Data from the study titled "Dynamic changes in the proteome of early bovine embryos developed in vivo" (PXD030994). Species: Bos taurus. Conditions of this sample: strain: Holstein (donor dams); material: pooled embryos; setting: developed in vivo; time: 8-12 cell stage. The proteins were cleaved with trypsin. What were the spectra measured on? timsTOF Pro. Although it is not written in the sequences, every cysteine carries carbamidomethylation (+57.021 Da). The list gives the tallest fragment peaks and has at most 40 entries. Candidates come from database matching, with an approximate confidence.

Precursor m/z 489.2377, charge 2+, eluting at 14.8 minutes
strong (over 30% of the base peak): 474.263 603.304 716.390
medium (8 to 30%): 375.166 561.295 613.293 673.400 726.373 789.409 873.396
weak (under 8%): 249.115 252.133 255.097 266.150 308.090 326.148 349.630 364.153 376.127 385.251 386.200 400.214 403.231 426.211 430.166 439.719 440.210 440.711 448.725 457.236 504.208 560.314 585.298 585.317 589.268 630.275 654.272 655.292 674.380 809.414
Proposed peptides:
1. NM[Oxidation]LEAVER	confident
Formula: C39H68N12O15S | Share of listed intensity explained: 60% | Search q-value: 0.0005 | From protein: Oxysterol-binding protein (OSBPL1A, A0A3Q1MG93) | Taxon: Bos taurus | Precursor neutral mass: 976.461 Da | Residues whose order the peaks leave open: N1-M2, V6-R8
Ions assigned:
ion	m/z
b3	375.166
y3-NH3	386.200
y3	403.231
b4-CH4SO	440.210
y4-NH3	457.236
y4	474.263
b4	504.208
y5-H2O	585.298
y5	603.304
y6	716.390